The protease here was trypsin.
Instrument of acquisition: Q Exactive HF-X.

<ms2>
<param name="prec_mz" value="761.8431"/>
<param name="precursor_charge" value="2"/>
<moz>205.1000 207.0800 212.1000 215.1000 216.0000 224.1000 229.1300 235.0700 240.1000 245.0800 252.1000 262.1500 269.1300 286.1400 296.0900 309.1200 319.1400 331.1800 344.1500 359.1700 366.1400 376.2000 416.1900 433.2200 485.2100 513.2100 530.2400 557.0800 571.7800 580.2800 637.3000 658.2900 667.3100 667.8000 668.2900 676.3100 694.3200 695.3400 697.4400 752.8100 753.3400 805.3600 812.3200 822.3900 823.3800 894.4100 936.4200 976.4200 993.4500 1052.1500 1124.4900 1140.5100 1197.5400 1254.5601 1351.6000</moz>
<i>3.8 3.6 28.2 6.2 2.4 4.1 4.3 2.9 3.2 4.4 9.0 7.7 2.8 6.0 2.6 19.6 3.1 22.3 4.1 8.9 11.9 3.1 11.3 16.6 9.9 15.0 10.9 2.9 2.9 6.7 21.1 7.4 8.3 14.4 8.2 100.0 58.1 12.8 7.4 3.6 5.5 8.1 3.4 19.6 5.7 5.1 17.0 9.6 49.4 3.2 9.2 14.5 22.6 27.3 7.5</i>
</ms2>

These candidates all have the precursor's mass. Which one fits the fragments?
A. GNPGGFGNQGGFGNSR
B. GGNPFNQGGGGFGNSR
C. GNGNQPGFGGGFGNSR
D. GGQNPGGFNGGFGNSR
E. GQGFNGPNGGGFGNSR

A
Matched b and y ions per candidate: 15 for A, 8 for B, 8 for C, 6 for D and 7 for E.

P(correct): 0.99
Peak labels:
676.31  y14^2+
694.32  y7
993.45  y10
1254.56  y13
1197.54  y12
637.30  y6
822.39  y8
309.12  b4-NH3
936.42  y9
433.22  y4
513.21  b6-NH3
1140.51  y11
667.80  y14-NH3^2+
366.14  b5-NH3
416.19  y4-NH3
530.24  b6
976.42  y10-NH3
252.10  b3-NH3
359.17  y3-NH3
667.31  y14-H2O^2+
805.36  y8-NH3
262.15  y2
1351.60  y14
580.28  y5
753.34  precursor-NH3^2+
812.32  b9-NH3
319.14  int FGN
376.20  y3